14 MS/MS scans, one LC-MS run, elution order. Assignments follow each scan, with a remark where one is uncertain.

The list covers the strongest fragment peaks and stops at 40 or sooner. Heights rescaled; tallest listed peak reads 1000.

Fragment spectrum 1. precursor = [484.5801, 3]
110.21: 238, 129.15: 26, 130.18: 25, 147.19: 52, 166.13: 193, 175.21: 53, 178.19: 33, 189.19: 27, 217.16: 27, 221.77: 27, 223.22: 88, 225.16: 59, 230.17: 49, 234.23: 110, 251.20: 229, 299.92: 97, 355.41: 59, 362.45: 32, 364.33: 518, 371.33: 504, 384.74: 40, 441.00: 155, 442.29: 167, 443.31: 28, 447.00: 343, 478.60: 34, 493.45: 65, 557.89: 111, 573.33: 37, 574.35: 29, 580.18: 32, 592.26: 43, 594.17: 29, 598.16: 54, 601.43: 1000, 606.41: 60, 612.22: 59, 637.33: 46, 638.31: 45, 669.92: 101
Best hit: IHSE(me)EDERPIGR [about even]; alternatively IHSEE(me)DERPIGR [less likely]; alternatively IHSEEDE(me)RPIGR [less likely]
The site of the modification is ambiguous.
What each peak is, assuming the first: immonium H at 110.21, y1+ at 175.21, a2+ at 223.22, b2+ at 251.20, y5++ at 299.92, y6++ at 364.33, y4+ at 442.29, y4+ 13C at 443.31, y11+++ at 447.00, y9++ at 557.89, y10++ at 601.43, y11++ at 669.92

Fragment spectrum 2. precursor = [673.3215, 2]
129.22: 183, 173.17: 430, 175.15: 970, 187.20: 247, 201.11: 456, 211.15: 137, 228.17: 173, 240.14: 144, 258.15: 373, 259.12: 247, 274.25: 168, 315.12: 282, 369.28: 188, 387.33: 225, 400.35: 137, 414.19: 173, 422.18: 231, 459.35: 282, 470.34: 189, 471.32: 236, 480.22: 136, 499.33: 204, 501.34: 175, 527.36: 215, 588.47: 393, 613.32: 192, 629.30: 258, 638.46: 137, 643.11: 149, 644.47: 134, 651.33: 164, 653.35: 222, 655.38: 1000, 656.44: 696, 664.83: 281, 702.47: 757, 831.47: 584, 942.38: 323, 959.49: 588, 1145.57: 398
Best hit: AEGEQQ(deam)NSNLVR [highly likely]
What each peak is: a2+ at 173.17, y1+ at 175.15, b2+ at 201.11, b3-H2O+ at 240.14, b3+ at 258.15, y2+ at 274.25, y3-H2O+ at 369.28, y3+ at 387.33, y8-H2O++ at 471.32, y8++ at 480.22, y4+ at 501.34, y5+ at 588.47, y6+ at 702.47, y7+ at 831.47, b9-NH3+ at 942.38, y8+ at 959.49, y10+ at 1145.57

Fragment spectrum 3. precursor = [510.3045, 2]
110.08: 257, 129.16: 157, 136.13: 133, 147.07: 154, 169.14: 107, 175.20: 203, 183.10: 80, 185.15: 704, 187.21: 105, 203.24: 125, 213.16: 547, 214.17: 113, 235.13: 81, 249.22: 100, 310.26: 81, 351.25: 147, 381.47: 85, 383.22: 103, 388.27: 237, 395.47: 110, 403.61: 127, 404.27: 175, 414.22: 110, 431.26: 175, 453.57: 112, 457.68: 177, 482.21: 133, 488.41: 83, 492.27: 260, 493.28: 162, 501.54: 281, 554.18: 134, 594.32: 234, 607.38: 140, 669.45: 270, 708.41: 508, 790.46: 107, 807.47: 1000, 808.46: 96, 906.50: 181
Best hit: IVVNYAK(cam)R [more likely than not]
What each peak is: immonium Y at 136.13, y1+ at 175.20, a2+ at 185.15, b2+ at 213.16, y6++ at 404.27, y3-NH3+ at 414.22, y3+ at 431.26, p-H2O++ at 501.54, y4+ at 594.32, y5+ at 708.41, y6-NH3+ at 790.46, y6+ at 807.47, y6+ 13C at 808.46, y7+ at 906.50

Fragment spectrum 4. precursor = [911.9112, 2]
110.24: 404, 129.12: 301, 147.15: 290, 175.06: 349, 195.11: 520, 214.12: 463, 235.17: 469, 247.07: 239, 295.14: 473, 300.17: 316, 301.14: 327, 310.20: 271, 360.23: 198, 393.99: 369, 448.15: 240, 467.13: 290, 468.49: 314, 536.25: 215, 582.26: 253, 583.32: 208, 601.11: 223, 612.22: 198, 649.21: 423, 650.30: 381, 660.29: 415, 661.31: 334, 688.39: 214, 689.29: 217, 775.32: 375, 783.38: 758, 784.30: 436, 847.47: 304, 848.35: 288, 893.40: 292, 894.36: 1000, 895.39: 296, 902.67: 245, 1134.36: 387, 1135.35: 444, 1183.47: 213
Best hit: GHGHDLAPFDDYHNAR selected as M+1 [highly likely]
What each peak is: immonium H at 110.24, y1+ at 175.06, b2+ at 195.11, y3+ at 360.23, y5+ at 660.29, b7+ at 688.39, y6+ at 775.32, p-H2O++ at 902.67, y9+ at 1134.36

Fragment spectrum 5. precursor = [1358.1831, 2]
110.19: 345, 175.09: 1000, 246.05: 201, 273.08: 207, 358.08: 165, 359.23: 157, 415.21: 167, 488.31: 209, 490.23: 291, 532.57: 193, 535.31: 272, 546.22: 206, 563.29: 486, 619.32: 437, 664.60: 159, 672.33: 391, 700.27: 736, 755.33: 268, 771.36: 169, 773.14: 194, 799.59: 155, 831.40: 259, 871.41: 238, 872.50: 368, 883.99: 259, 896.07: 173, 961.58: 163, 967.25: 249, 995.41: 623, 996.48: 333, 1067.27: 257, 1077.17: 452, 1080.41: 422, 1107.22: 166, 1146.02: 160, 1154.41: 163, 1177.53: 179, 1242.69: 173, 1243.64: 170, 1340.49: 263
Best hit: VYYHHTGHIGGIK(cam)QATFEEMIAR [more likely than not]
What each peak is: immonium H at 110.19, y1+ at 175.09, y2+ at 246.05, y3+ at 359.23, y4+ at 490.23, a4+ at 535.31, b4-NH3+ at 546.22, b4+ at 563.29, y5+ at 619.32, a5+ at 672.33, b5+ at 700.27, b8+ at 995.41, y8+ at 996.48, y19++ at 1077.17, a9+ at 1080.41, y20++ at 1146.02, y10-H2O+ at 1177.53

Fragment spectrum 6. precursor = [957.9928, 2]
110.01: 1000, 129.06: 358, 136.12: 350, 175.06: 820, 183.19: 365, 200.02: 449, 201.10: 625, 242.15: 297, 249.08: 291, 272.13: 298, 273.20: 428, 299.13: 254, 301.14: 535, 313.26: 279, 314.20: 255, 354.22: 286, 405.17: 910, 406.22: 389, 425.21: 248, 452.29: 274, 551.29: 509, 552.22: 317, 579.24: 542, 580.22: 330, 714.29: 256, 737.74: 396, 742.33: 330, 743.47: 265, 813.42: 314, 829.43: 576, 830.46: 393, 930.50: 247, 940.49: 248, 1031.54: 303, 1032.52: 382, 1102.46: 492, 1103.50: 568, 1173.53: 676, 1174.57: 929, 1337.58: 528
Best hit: AQLQ(deam)HYAATTPIVDMVR [about even]; alternatively AQ(deam)LQHYAATTPIVDMVR [about even]
The site of the modification is ambiguous.
What each peak is, assuming the first: immonium H at 110.01, immonium Y at 136.12, y1+ at 175.06, b2+ at 200.02, b3+ at 313.26, y3+ at 405.17, b4-NH3+ at 425.21, a5+ at 551.29, b5+ at 579.24, a6+ at 714.29, b6+ at 742.33, b7+ at 813.42, y7+ at 829.43, y7+ 13C at 830.46, y8+ at 930.50, y9+ at 1031.54, y10+ at 1102.46, y11+ at 1173.53

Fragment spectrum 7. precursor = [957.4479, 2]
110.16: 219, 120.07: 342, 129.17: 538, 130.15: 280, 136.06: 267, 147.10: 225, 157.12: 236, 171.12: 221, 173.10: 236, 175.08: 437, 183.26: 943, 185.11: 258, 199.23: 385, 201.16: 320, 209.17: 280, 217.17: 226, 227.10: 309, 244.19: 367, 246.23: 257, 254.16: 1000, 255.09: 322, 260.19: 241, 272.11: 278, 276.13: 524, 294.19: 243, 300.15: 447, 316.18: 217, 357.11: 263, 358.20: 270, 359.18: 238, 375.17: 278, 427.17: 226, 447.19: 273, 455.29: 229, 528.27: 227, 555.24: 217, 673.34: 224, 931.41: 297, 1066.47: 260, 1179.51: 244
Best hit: MQDFNVLSYLSSHDTR selected as M+1 [about even]
What each peak is: immonium H at 110.16, immonium F at 120.07, immonium Y at 136.06, y1-H2O+ at 157.12, y1+ at 175.08, b2+ at 260.19, y2+ at 276.13, b3-H2O+ at 357.11, b3-NH3+ at 358.20, b3+ at 375.17, y4+ at 528.27

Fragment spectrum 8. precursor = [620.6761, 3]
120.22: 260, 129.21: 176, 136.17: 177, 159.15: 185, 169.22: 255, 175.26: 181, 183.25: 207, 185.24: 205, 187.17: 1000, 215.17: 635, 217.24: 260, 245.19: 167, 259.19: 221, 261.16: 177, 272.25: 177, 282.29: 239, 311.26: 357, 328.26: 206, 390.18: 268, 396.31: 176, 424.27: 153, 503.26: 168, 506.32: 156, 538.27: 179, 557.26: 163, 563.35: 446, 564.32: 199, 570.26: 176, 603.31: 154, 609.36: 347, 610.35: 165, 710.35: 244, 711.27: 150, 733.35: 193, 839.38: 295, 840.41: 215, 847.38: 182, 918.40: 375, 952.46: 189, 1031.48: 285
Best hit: (+26)-VGQINALSVIEFPGHPR [highly likely]
What each peak is: immonium F at 120.22, y1+ at 175.26, b2+ at 183.25, y2+ at 272.25, y5++ at 282.29, b3+ at 311.26, b8-H2O++ or a4+ at 396.31, b4+ at 424.27, b5+ at 538.27, y5+ at 563.35, y5+ 13C at 564.32, y10++ at 570.26, b6+ at 609.36, b6+ 13C at 610.35, y6+ at 710.35, y7+ at 839.38, y8+ at 952.46

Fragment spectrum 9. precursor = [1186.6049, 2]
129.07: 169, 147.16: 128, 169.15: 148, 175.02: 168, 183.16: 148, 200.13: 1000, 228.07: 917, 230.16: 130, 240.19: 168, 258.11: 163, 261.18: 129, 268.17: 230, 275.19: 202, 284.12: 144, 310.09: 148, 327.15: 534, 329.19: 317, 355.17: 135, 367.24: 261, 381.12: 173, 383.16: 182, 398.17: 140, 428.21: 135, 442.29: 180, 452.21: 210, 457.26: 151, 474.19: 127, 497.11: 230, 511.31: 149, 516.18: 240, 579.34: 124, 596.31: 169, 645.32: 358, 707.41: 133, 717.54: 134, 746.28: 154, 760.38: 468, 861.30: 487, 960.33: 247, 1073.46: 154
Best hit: NIVNDPAVVFDDIVTN(deam)EQIQK [highly likely]
What each peak is: y1-H2O+ at 129.07, y1+ at 147.16, a2+ at 200.13, b2+ at 228.07, y2-NH3+ at 258.11, y2+ at 275.19, b3-NH3+ at 310.09, b3+ at 327.15, y4+ at 516.18, y5+ at 645.32, b7-NH3+ at 707.41, y6+ at 760.38, y7+ at 861.30, y8+ at 960.33, y9+ at 1073.46

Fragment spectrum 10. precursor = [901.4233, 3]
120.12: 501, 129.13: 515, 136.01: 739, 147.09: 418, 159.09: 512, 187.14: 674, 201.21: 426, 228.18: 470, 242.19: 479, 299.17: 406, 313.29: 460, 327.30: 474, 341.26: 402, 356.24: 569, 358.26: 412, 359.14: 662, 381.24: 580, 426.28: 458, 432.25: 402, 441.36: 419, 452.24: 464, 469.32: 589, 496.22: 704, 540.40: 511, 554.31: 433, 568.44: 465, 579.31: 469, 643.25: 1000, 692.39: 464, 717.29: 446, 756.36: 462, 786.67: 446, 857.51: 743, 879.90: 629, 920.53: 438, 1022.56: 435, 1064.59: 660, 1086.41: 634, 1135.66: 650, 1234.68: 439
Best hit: DAN(deam)GINSNETSASLQLTQTLFDM(ox)SK [about even]; alternatively DANGIN(deam)SNETSASLQLTQTLFDM(ox)SK [less likely]; alternatively DANGINSNETSASLQ(deam)LTQTLFDM(ox)SK [less likely]; alternatively DANGINSN(deam)ETSASLQLTQTLFDM(ox)SK [less likely]
The site of the modification is ambiguous.
What each peak is, assuming the first: immonium F at 120.12, y1-H2O+ at 129.13, y1+ at 147.09, a2+ at 159.09, b2+ at 187.14, b4+ at 359.14, y3+ at 381.24, y4+ at 496.22, b12-H2O++ at 579.31, y5+ at 643.25, y6+ at 756.36, y7+ at 857.51, y9+ or b11-H2O+ at 1086.41

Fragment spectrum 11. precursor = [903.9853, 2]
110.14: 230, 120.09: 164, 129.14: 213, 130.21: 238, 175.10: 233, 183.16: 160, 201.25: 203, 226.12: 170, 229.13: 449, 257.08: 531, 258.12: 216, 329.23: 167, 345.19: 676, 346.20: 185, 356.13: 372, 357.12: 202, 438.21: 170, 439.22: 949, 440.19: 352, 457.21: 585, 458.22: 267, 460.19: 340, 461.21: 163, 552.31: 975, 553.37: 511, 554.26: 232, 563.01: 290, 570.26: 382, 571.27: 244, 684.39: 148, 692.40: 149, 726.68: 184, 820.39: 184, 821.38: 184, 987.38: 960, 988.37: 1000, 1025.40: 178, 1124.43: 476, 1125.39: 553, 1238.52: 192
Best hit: (+26)-MVVTLIHPIAMDDGLR [highly likely]
What each peak is: immonium H at 110.14, y1+ at 175.10, a2+ at 229.13, b2+ at 257.08, y3+ at 345.19, b3+ at 356.13, b4-H2O+ at 439.22, b4-H2O+ 13C at 440.19, b4+ at 457.21, y4+ at 460.19, b5-H2O+ at 552.31, y10++ at 563.01, b5+ at 570.26, y13++ at 726.68, b7+ at 820.39, y9+ at 987.38, y10+ at 1124.43

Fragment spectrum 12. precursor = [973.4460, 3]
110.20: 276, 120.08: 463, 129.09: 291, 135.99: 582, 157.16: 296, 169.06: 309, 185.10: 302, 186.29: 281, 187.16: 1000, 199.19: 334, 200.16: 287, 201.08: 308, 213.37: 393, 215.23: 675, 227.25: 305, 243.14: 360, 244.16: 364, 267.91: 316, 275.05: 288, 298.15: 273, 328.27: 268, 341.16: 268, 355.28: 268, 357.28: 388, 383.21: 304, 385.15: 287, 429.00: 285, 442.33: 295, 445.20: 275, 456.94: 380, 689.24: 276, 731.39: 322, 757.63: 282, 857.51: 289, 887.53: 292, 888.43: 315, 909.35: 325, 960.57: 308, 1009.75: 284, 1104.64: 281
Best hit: not identified

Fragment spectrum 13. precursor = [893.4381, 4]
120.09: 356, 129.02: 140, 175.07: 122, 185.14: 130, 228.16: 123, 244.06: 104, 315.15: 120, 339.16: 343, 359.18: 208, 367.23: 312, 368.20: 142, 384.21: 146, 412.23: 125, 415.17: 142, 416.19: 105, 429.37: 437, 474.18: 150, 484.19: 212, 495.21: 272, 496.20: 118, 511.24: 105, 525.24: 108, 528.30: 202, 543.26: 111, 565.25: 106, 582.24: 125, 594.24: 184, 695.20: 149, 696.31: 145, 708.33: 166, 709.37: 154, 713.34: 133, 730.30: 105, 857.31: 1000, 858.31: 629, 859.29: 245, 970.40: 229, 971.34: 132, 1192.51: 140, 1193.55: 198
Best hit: EANN(deam)LGIPVFAIVDTNSDPDGVDFVIPGNDDAIR [about even]; alternatively EAN(deam)NLGIPVFAIVDTNSDPDGVDFVIPGNDDAIR [less likely]
The site of the modification is ambiguous.
What each peak is, assuming the first: immonium F at 120.09, y1+ at 175.07, b3+ at 315.15, y3+ at 359.18, y8++ at 429.37, y4+ at 474.18, b5-H2O+ at 525.24, b5+ at 543.26, b6-H2O+ at 582.24, b7-H2O+ at 695.20, b7+ at 713.34, y8+ at 857.31, y8+ 13C at 858.31, y9+ at 970.40, y9+ 13C at 971.34

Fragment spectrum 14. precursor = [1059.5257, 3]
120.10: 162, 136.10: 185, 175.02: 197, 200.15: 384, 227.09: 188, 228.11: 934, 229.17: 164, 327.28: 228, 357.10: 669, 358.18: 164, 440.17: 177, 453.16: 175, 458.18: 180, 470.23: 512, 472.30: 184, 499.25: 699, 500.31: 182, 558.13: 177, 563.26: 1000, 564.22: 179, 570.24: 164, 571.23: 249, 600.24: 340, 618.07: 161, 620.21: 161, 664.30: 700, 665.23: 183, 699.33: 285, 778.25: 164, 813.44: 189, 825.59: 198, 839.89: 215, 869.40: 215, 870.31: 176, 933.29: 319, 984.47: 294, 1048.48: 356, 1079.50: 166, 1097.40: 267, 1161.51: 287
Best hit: NLEITQNLAGGVENTLAAVLDC(cam)TVTPM(diox)GSR [less likely]
What each peak is: y1+ at 175.02, a2+ at 200.15, b2+ at 228.11, b3+ at 357.10, b3+ 13C at 358.18, b4-NH3+ at 453.16, b4+ at 470.23, b9++ at 499.25, b5+ at 571.23, b6+ at 699.33, b15++ at 778.25, b7+ at 813.44, b16-H2O++ at 825.59

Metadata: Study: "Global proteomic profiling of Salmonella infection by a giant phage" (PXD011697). The specimen is from Salmonella phage SPN3US. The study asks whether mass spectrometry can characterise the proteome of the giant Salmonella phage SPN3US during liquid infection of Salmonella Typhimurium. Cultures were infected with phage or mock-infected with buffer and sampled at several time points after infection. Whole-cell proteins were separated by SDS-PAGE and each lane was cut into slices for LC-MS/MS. The sample: material: cells; medium: M9CA medium with glucose. Proteins were digested with trypsin. What were the spectra measured on? Orbitrap Fusion Lumos. Expect fragment mass errors of up to 0.5 m/z.